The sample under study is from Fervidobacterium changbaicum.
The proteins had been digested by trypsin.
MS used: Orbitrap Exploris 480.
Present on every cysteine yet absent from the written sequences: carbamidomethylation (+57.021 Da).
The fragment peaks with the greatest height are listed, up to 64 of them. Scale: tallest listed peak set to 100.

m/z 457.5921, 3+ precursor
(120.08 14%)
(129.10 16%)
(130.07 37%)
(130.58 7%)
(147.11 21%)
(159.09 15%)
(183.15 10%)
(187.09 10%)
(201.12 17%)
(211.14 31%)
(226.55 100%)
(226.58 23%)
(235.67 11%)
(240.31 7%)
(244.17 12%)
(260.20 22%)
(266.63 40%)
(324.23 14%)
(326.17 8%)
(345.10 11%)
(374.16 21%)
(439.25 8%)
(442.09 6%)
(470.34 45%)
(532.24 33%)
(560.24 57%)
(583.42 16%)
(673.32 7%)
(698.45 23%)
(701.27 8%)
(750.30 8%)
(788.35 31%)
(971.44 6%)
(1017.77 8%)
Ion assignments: y1 +K = 147.11, y2 +L = 260.20, y4 +PL = 470.34, y4²⁺ = 235.67, y5 +L = 583.42, y6 +D = 698.45, b3 +RCG = 374.16, b4 +W = 560.24, b5 +L = 673.32, b6 +D = 788.35, y1-H2O = 129.10, a4 = 532.24, int LPL = 324.23, int DLP = 326.17, int LDLP = 439.25, imm W = 159.09
Proposed sequence: RCGWLDLPLLK
Certainty: 99%
Mods: only the fixed ones
Formula: C63H103N17O15S
Bonds covered: 7 of 10
Source protein: Adenylosuccinate synthetase (purA, A0ABX5QS74)
Position in protein: 294-304
Species: Fervidobacterium changbaicum
Observed mass: 1369.754 Da
Residues whose order the peaks leave open: R1-G3, P8-L9